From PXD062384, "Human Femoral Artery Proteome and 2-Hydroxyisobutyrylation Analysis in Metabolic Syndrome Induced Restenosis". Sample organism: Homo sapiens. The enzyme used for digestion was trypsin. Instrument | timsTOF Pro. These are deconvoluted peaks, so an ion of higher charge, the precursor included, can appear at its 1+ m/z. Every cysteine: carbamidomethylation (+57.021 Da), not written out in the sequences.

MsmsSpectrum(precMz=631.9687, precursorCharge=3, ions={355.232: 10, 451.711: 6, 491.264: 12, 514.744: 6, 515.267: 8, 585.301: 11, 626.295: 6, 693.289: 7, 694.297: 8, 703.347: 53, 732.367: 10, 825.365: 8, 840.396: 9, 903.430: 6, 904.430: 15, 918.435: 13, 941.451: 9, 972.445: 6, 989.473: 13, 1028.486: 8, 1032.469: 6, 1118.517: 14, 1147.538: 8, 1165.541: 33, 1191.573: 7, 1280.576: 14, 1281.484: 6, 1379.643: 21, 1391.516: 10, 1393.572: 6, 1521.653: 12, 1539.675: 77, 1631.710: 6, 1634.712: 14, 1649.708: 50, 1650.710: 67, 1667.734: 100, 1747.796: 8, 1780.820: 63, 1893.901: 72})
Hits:
#1 LLQCVDHSTHPDCALK	0.99
Mods: only the fixed ones; Calculated mass: 1892.8873 Da; Precursor error: -1.6 ppm; Bond coverage: 12 of 15; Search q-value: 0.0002; Taxon: Homo sapiens; Neutral mass: 1892.884 Da
Labelled peaks: 491.264 [y4], 703.347 [y6], 941.451 [y8], 1028.486 [y9], 514.744 [y9^2], 1165.541 [y10], 1280.576 [y11], 1379.643 [y12], 1539.675 [y13], 1667.734 [y14], 1780.820 [y15], 355.232 [b3], 515.267 [b4], 1191.573 [b10], 1634.712 [b14], 1747.796 [b15], 1147.538 [y10-H2O], 1521.653 [y13-H2O], 1649.708 [y14-H2O], 1650.710 [y14-NH3], 825.365 [y14-H2O^2], 626.295 [prec-NH3^3], 1893.901 [prec]